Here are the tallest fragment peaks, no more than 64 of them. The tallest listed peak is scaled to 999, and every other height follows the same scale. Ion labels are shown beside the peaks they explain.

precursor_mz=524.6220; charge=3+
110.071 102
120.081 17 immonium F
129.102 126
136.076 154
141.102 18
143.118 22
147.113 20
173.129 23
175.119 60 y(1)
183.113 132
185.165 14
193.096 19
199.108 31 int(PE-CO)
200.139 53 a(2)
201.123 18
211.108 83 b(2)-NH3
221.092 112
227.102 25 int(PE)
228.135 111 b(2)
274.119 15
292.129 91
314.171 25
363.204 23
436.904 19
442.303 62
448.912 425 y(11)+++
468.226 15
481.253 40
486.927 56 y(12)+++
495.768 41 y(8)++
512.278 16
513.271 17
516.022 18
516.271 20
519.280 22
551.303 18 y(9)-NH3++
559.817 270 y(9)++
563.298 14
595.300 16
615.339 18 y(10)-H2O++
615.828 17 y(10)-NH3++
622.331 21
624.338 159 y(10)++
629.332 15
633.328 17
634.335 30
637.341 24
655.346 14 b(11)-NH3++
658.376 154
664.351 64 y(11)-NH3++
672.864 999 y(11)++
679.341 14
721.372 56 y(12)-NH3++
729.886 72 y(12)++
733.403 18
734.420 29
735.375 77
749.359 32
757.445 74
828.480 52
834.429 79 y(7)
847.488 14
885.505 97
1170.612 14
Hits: {"LNPEKRPGC(pam)FLAR": 0.70}
Observed mass: 1570.844 Da

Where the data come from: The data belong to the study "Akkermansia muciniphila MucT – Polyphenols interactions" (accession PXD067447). Species of origin: Akkermansia muciniphila ATCC BAA-835. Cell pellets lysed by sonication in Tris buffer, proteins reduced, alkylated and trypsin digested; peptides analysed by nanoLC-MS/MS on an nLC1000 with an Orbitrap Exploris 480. Sample conditions: strain: MucT (ATCC BAA-835); material: cells; medium: basal medium; treatment: vehicle control; time: 12 h. Digestion protease: trypsin. The spectra come from Orbitrap Exploris 480, and fragmentation was by HCD.